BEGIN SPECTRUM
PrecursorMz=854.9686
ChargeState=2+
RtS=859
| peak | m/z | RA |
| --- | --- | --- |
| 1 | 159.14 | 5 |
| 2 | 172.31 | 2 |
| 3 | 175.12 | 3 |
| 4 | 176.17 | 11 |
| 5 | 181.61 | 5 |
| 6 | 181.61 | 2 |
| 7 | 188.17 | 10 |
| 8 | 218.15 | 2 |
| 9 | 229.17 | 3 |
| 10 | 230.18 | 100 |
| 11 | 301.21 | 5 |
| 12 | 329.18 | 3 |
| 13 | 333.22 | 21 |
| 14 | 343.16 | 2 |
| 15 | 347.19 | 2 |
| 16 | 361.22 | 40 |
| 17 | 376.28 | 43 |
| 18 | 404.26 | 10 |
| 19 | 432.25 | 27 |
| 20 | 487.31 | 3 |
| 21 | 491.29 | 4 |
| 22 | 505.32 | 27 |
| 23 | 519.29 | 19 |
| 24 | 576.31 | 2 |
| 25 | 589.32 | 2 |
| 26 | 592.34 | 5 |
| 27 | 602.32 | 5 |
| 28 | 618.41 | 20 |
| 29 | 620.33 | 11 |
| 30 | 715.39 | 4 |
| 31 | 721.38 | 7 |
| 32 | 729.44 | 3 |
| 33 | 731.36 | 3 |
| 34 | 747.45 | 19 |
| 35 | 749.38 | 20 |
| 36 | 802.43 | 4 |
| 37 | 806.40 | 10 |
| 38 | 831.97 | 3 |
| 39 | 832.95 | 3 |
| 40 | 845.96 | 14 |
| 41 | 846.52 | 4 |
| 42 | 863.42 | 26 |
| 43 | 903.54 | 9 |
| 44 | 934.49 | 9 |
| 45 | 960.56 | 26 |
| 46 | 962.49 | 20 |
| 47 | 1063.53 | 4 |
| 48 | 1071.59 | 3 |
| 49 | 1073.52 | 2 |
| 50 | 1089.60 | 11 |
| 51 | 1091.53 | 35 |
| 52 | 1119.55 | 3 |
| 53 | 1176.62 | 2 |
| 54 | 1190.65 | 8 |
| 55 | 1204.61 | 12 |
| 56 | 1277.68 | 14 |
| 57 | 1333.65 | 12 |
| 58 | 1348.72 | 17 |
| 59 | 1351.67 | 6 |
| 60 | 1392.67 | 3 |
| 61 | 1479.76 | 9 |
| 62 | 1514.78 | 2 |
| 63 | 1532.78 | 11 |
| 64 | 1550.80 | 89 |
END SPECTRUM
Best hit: [TMT6plex]-MASTEGGVEIEK[TMT6plex] (confidence 99%)
Modifications: a TMT 6/10/11-plex tag on the N-terminus and a TMT 6/10/11-plex tag on K12
Formula: C67[13C]8H127N15[15N]2O25S
Calculated monoisotopic mass: 1707.9119 Da
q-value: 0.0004
Taxon: Escherichia coli
Neutral mass: 1707.923 Da
Stretches of unproven order: none
What each peak is:
  333.22 a1
  343.16 EGGV internal
  361.22 b1
  376.28 y1
  404.26 a2
  432.25 b2
  487.31 y2-H2O
  491.29 a3
  505.32 y2
  519.29 b3
  592.34 a4
  602.32 b4-H2O
  618.41 y3
  620.33 b4
  721.38 a5
  729.44 y4-H2O
  731.36 b5-H2O
  747.45 y4
  749.38 b5
  806.40 b6
  845.96 parent-H2O²⁺
  846.52 y5
  863.42 b7
  903.54 y6
  934.49 a8
  960.56 y7
  962.49 b8
  1063.53 a9
  1071.59 y8-H2O
  1073.52 b9-H2O
  1089.60 y8
  1091.53 b9
  1176.62 a10
  1190.65 y9
  1204.61 b10
  1277.68 y10
  1333.65 b11
  1348.72 y11

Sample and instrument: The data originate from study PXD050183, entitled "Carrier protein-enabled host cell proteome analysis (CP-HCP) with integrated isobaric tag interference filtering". This one is from Escherichia coli. Recorded for this sample: strain: DH5-alpha; material: cell lysate digest; medium: LB broth. The digestion used trypsin. Note that the data were acquired on Orbitrap Fusion with HCD fragmentation.